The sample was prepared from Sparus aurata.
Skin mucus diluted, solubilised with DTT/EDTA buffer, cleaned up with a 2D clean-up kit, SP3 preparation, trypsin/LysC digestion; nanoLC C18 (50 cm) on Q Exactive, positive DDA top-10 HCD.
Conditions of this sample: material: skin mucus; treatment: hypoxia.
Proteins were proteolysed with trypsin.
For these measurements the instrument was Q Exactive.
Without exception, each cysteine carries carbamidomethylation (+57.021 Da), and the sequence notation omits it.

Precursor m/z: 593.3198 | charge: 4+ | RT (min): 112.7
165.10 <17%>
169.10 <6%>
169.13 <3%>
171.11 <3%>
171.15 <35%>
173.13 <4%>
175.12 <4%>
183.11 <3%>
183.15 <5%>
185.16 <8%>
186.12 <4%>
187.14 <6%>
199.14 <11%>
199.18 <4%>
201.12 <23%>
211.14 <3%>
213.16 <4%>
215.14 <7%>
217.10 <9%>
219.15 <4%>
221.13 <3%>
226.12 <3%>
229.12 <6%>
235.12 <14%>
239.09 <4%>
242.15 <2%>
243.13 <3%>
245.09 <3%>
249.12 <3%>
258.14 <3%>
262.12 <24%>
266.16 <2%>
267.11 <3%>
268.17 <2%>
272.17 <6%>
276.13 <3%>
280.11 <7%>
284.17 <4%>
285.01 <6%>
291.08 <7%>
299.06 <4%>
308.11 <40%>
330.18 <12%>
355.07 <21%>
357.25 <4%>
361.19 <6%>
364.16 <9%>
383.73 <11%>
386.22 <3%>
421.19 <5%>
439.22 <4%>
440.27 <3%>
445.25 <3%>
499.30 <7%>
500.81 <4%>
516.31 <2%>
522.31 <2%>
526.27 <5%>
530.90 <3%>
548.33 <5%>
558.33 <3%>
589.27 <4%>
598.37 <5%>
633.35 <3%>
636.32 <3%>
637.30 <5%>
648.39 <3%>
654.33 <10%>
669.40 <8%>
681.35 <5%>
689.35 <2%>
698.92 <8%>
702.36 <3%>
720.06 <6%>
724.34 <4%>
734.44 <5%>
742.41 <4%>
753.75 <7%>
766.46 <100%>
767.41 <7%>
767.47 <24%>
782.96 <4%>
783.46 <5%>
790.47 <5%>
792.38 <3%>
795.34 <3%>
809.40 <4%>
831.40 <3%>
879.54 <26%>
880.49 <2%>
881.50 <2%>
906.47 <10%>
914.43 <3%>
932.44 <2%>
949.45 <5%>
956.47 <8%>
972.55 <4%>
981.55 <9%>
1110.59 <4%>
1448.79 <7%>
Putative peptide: VVFNVPHEPQLETLIQNQHK (very likely)
Elemental formula: C107H168N30O31 | Error: +0.4 ppm | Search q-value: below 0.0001 | Protein: 5'-3' exoribonuclease 1 (XRN1, A0A671WJG2) | Protein positions: 872-891 | Organism: Sparus aurata | Order not shown by the fragments: F3-V5, P6-E8, P9-L11, N17-Q18, H19-K20
Assignments: 171.15: a2; 199.14: b2; 266.16: y2-18; 284.17: y2; 526.27: y4; 637.30: y5-17; 654.33: y5; 880.49: y7; 881.50: y7+i; 906.47: y15(2+); 981.55: y8; 1110.59: y9; 1448.79: y12
Likely co-fragmented peptide: FCLPAVLNPR, charge 2, m/z 593.82; its peaks: 175.12: y1; 272.17: y2; 308.11: b2; 386.22: y3; 421.19: b3; 499.30: y4; 598.37: y5; 669.40: y6; 766.46: y7; 879.54: y8